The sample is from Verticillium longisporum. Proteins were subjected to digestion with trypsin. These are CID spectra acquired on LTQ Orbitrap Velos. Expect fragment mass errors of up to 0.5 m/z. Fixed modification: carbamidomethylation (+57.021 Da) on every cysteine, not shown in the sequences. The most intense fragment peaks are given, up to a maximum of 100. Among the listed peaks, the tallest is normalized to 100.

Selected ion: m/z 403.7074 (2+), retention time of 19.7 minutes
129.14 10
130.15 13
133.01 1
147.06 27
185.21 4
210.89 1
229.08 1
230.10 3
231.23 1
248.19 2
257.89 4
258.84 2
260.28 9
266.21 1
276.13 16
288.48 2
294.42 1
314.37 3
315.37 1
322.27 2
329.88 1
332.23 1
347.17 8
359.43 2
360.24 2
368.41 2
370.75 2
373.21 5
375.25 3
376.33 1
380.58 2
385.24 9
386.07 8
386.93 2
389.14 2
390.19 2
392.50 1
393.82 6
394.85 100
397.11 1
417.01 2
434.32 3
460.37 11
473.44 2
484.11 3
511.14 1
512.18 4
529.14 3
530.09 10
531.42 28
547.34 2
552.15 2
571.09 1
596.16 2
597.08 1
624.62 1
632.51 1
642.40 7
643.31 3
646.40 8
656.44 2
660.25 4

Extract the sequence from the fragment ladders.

The precursor ion (m/z 403.7074, charge 2+) has a neutral mass of 805.400 Da.

y ions, from the C-terminus, starting at water plus a proton (19.018):
y1 147.06: +128.04 = K/Q
y2 260.28: +113.22 = L/I
y3 373.21: +112.93 = L/I
y4 460.37: +87.16 = S
y5 531.42: +71.05 = A
y6 646.40: +114.98 = D
The whole peptide (MH+) lies 160.01 above the last y ion, matching C(+57.02)

The b series is read from the N-terminus and starts from a proton (1.007):
b2 276.13: +275.12 = possibly C(+57.02) + D, or F + K/Q, or K/Q + M(+15.99)
b3 347.17: +71.04 = A
b4 434.32: +87.15 = S
b5 547.34: +113.02 = L/I
b6 660.25: +112.91 = L/I
Final b -> MH+ less water: 128.15 = K/Q

The sequence assigned to this spectrum is CDASLIK, and its computed mass is 805.400 Da. The masses do not tell L from I or K from Q, so that choice is not read from the ladders.

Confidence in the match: 99%
Explained peaks:
129.14: y1-H2O
130.15: y1-NH3
147.06: y1
260.28: y2
276.13: b2
347.17: b3
373.21: y3
394.85: precursor-H2O^2
434.32: b4
460.37: y4
531.42: y5
547.34: b5
642.40: b6-H2O
643.31: b6-H2O M+1
646.40: y6
660.25: b6